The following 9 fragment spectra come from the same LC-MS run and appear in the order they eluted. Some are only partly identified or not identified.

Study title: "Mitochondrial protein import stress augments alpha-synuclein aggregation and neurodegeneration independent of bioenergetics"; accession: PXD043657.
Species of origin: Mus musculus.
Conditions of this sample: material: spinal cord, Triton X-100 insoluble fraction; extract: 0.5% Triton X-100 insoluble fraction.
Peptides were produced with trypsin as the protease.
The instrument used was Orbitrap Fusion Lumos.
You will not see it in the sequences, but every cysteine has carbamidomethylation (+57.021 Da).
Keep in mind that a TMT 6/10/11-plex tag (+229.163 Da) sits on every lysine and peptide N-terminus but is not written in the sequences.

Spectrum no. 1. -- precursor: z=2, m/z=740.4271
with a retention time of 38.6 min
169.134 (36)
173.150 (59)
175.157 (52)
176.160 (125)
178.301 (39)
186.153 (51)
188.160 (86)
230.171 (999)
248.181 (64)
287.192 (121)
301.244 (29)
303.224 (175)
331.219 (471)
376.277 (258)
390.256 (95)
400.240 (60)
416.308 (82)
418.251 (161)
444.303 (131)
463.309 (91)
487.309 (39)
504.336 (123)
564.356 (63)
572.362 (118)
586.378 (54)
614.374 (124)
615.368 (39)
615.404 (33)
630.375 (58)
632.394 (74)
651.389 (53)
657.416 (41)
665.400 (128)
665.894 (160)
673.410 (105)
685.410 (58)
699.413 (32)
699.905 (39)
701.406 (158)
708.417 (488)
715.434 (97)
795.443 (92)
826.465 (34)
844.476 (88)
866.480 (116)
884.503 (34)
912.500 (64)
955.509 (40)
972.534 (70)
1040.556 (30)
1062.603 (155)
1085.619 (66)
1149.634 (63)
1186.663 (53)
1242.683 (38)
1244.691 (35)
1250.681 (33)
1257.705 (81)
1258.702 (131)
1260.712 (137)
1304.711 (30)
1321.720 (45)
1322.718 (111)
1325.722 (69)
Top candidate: TSPVASGSTSK
Reliability: firm
Interpreted peaks: 230.171 intact tag, 303.224 a1, 331.219 b1, 376.277 y1, 390.256 a2, 400.240 b2-H2O, 418.251 b2, 463.309 y2, 487.309 a3, 564.356 y3, 586.378 a4, 614.374 b4, 651.389 y4, 657.416 a5, 685.410 b5, 708.417 y5, 795.443 y6, 866.480 y7, 1062.603 y9, 1149.634 y10

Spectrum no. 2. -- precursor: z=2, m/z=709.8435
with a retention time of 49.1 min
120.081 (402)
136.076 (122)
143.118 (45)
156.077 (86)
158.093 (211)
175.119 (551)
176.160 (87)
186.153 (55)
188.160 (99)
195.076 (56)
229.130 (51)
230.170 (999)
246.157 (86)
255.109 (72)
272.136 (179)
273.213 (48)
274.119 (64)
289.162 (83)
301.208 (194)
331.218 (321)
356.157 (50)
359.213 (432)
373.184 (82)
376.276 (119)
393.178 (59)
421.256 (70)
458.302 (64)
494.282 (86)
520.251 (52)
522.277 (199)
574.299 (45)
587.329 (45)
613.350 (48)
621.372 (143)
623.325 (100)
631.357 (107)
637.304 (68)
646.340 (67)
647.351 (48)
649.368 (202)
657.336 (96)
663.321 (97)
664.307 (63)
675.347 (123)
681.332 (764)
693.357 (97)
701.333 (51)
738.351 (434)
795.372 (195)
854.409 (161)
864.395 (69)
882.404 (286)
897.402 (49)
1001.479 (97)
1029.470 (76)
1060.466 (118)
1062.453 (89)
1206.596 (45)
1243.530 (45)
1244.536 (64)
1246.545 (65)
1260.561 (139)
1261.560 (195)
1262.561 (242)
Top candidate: EYTDGSFTNR
Reliability: firm
Interpreted peaks: 120.081 immonium F, 136.076 immonium Y, 158.093 y1-NH3, 175.119 y1, 230.170 intact tag, 272.136 y2-NH3, 289.162 y2, 331.218 a1, 359.213 b1, 373.184 y3-NH3, 393.178 int GSFT, 494.282 a2, 520.251 y4-NH3, 522.277 b2, 623.325 b3, 663.321 y6-H2O, 664.307 y6-NH3, 681.332 y6, 701.333 precursor-NH3^2, 738.351 b4, 795.372 b5, 854.409 a6, 864.395 b6-H2O, 882.404 b6, 897.402 y8, 1001.479 a7, 1029.470 b7, 1060.466 y9

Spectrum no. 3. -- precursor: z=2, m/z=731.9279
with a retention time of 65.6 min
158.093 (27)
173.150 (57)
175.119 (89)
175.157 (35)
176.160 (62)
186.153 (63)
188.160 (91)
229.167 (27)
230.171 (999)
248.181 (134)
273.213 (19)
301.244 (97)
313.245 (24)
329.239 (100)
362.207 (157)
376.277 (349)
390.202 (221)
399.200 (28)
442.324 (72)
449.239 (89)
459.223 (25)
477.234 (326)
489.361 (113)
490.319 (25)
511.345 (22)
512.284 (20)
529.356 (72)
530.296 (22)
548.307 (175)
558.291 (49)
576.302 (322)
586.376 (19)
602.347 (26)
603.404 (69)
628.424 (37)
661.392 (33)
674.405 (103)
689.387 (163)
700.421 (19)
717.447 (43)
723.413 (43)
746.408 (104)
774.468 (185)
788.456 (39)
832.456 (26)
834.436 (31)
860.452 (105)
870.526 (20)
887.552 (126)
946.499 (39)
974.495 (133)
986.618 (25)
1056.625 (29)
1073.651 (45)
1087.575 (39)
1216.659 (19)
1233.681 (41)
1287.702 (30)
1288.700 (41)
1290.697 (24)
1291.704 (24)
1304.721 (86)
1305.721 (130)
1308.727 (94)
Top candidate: CSVLGNNLK
Reliability: firm
Interpreted peaks: 230.171 intact tag, 362.207 a1, 376.277 y1, 390.202 b1, 399.200 int LGNN, 449.239 a2, 459.223 b2-H2O, 477.234 b2, 489.361 y2, 548.307 a3, 558.291 b3-H2O, 576.302 b3, 586.376 y3-NH3, 603.404 y3, 661.392 a4, 689.387 b4, 700.421 y4-NH3, 717.447 y4, 723.413 precursor-NH3^2, 746.408 b5, 774.468 y5, 832.456 a6, 860.452 b6, 870.526 y6-NH3, 887.552 y6, 946.499 a7, 974.495 b7, 986.618 y7, 1056.625 y8-NH3, 1073.651 y8, 1087.575 b8

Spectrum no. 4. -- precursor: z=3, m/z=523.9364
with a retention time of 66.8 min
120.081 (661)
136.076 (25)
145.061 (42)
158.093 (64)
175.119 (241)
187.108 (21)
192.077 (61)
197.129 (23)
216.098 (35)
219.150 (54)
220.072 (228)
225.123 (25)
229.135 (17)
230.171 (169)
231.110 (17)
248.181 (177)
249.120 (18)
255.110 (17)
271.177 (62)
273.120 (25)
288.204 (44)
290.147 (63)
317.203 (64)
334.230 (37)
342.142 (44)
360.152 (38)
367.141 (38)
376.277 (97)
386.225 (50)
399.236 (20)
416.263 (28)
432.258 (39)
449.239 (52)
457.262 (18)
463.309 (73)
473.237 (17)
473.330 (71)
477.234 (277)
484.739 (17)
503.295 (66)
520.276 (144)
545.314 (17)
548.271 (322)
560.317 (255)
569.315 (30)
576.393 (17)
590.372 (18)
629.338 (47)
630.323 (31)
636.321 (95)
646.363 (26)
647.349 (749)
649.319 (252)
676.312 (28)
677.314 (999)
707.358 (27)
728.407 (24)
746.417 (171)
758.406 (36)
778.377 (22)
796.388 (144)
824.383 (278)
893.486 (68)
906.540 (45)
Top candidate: SCAEFVSGSQLR
Reliability: firm
Interpreted peaks: 120.081 immonium F, 145.061 int SG, 158.093 y1-NH3, 175.119 y1, 187.108 int VS, 216.098 int SQ, 230.171 intact tag, 255.110 int GSQ-H2O, 271.177 y2-NH3, 273.120 int GSQ, 288.204 y2, 317.203 b1, 360.152 int SGSQ, 399.236 y3-NH3, 416.263 y3, 449.239 a2, 477.234 b2, 503.295 y4, 520.276 a3, 548.271 b3, 560.317 y5, 629.338 y6-H2O, 630.323 y6-NH3, 647.349 y6, 649.319 a4, 677.314 b4, 728.407 y7-H2O, 746.417 y7, 796.388 a5, 824.383 b5, 893.486 y8

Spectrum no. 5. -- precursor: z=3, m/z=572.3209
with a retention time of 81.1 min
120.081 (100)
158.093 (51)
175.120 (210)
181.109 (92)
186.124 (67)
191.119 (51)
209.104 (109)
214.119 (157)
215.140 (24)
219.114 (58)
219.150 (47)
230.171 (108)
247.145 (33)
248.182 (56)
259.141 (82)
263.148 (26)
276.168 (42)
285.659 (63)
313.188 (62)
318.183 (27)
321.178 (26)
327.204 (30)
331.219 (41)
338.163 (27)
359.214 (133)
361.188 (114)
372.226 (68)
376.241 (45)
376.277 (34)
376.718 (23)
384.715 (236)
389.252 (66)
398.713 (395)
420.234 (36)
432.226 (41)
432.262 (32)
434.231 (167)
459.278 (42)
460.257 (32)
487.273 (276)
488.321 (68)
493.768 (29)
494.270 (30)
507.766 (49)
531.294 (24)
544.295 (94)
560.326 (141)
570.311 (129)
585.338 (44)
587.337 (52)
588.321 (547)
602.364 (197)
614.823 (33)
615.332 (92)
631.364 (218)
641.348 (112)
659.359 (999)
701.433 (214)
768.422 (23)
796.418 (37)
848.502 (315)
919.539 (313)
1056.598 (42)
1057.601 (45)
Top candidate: EQTAHAFVNVLTR
Reliability: firm
Interpreted peaks: 120.081 immonium F, 158.093 y1-NH3, 175.120 y1, 181.109 int AH-CO, 186.124 y3-H2O^2, 191.119 int AF-CO, 209.104 int AH, 214.119 int VN, 215.140 int LT, 219.114 int AF, 219.150 int FV-CO, 230.171 intact tag, 247.145 int FV, 259.141 y2-NH3, 276.168 y2, 313.188 int VNV, 318.183 int AFV, 327.204 int NVL, 331.219 a1, 359.214 b1, 361.188 int FVN, 372.226 y3-NH3, 389.252 y3, 398.713 b5^2, 432.226 int AFVN, 434.231 b6^2, 459.278 a2, 460.257 int FVNV, 487.273 b2, 488.321 y4, 507.766 b7^2, 560.326 a3, 570.311 b3-H2O, 585.338 y5-NH3, 588.321 b3, 602.364 y5, 631.364 a4, 641.348 b4-H2O, 659.359 b4, 701.433 y6, 768.422 a5, 796.418 b5, 848.502 y7, 919.539 y8, 1056.598 y9, 1057.601 y9 isotope

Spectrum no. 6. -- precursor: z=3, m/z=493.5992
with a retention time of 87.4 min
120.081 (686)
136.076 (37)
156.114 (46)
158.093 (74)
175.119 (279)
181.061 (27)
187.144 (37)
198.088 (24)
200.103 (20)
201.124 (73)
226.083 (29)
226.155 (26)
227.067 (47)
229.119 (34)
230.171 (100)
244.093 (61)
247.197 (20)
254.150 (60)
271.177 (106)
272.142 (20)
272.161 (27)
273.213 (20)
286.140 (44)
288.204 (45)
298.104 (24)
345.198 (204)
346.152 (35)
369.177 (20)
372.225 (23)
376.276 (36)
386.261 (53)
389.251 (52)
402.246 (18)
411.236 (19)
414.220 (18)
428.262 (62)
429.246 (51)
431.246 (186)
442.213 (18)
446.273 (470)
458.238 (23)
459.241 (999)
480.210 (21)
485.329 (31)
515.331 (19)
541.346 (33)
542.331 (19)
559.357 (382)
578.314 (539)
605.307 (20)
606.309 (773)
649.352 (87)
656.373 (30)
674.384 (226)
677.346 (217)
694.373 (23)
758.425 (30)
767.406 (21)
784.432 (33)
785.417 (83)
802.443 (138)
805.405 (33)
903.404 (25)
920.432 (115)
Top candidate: DNFAQDLGTLR
Reliability: firm
Interpreted peaks: 120.081 immonium F, 158.093 y1-NH3, 175.119 y1, 200.103 int AQ, 201.124 int DL-CO, 229.119 int DL, 230.171 intact tag, 244.093 int QD, 254.150 int LGT-H2O, 271.177 y2-NH3, 272.161 int LGT, 286.140 int DLG, 288.204 y2, 345.198 b1, 372.225 y3-NH3, 389.251 y3, 428.262 y4-H2O, 429.246 y4-NH3, 431.246 a2, 442.213 b2-NH3, 446.273 y4, 459.241 b2, 541.346 y5-H2O, 542.331 y5-NH3, 559.357 y5, 578.314 a3, 606.309 b3, 649.352 a4, 656.373 y6-H2O, 674.384 y6, 677.346 b4, 784.432 y7-H2O, 785.417 y7-NH3, 802.443 y7, 805.405 b5, 903.404 b6-NH3, 920.432 b6

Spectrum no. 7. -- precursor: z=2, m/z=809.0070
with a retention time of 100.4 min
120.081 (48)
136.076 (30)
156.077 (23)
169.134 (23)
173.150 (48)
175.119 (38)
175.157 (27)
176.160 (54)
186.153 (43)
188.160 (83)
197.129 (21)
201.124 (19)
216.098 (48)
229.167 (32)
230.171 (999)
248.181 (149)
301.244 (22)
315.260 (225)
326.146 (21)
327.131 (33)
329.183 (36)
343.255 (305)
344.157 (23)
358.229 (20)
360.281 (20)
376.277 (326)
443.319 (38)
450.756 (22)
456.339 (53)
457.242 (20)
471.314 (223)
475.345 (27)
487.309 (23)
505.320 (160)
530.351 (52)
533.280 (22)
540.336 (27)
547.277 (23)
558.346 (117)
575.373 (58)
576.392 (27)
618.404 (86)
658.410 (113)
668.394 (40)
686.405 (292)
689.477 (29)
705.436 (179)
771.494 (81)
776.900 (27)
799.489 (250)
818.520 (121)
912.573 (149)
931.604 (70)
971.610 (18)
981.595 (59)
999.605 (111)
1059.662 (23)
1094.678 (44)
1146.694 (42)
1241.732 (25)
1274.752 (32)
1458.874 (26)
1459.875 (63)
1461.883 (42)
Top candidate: LQSQLLSIEK
Reliability: tentative
Competing matches: LQSQLLSLEK (tentative)
Interpreted peaks, taking the likeliest candidate: 201.124 int LS, 216.098 int QS, 230.171 intact tag, 315.260 a1, 326.146 int QSQ-H2O, 329.183 int SQL, 343.255 b1, 344.157 int QSQ, 376.277 y1, 443.319 a2, 457.242 int QSQL, 471.314 b2, 487.309 y2-H2O, 505.320 y2, 530.351 a3, 540.336 b3-H2O, 558.346 b3, 618.404 y3, 658.410 a4, 668.394 b4-H2O, 686.405 b4, 705.436 y4, 771.494 a5, 799.489 b5, 818.520 y5, 912.573 b6, 931.604 y6, 971.610 a7, 981.595 b7-H2O, 999.605 b7, 1059.662 y7, 1094.678 b8-H2O, 1146.694 y8, 1241.732 b9, 1274.752 y9

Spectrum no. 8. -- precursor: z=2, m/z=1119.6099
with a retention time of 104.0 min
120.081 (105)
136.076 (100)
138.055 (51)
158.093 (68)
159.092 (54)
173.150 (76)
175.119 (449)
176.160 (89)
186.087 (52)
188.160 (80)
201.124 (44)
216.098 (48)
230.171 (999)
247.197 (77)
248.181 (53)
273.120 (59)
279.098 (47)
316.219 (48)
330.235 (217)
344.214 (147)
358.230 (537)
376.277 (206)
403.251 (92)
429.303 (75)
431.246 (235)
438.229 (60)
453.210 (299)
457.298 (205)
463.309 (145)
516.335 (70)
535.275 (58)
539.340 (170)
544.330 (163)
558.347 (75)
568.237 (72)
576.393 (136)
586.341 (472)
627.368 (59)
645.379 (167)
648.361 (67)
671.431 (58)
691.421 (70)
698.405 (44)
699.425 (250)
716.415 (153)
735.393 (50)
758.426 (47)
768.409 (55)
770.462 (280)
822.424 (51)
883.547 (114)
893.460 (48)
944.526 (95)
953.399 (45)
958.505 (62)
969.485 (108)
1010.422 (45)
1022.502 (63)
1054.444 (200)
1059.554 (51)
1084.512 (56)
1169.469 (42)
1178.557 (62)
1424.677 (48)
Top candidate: NSLTALDDNQFVDISK
Reliability: firm
Interpreted peaks: 120.081 immonium F, 230.171 intact tag, 316.219 a1, 344.214 b1, 376.277 y1, 403.251 a2, 431.246 b2, 463.309 y2, 516.335 a3, 544.330 b3, 576.393 y3, 627.368 b4-H2O, 645.379 b4, 691.421 y4, 698.405 b5-H2O, 716.415 b5, 944.526 b7, 1059.554 b8

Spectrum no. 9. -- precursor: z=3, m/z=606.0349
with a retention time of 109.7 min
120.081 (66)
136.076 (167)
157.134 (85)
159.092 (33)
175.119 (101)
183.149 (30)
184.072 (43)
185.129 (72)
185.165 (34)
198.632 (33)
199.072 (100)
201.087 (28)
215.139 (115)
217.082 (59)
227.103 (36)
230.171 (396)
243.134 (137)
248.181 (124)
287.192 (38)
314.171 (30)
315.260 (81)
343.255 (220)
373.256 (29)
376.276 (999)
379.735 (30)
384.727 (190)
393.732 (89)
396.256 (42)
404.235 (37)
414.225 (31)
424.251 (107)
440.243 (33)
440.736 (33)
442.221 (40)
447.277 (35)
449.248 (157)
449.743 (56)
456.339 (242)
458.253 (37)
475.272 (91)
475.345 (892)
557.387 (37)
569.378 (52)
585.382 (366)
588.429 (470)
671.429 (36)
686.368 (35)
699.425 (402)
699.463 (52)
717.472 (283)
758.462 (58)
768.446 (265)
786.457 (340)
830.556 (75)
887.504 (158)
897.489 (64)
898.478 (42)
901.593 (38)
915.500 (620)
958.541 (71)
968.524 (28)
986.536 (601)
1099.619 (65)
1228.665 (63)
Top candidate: GNTLEEILEVLK
Reliability: fair
Competing matches: GNTLEEILELVK (speculative)
Interpreted peaks, taking the likeliest candidate: 230.171 intact tag, 287.192 b1, 376.276 y1, 588.429 y3, 699.425 y10-H2O^2, 699.463 y4-H2O, 717.472 y4, 830.556 y5, 958.541 a7, 968.524 b7-H2O, 986.536 b7, 1099.619 b8, 1228.665 b9